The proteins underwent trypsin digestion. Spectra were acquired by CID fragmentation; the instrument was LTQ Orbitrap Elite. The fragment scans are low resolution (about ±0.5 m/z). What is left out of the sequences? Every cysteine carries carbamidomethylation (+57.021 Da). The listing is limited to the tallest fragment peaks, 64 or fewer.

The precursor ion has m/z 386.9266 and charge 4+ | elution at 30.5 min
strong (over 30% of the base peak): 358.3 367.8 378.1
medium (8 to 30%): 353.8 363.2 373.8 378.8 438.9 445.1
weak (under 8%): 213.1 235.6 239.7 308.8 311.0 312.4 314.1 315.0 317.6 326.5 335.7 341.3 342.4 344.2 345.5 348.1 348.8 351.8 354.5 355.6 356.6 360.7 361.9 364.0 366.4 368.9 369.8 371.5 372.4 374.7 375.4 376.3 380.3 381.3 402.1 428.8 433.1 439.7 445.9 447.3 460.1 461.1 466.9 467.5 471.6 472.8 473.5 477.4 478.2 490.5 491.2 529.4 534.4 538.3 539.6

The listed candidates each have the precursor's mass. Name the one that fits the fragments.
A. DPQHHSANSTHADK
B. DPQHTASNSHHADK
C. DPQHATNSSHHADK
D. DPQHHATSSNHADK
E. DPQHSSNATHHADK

(E)
How many b and y ions does each candidate match? 15 for A, 15 for B, 14 for C, 15 for D and 17 for E.

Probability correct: 0.99
Interpreted peaks: y12^3 at 445.1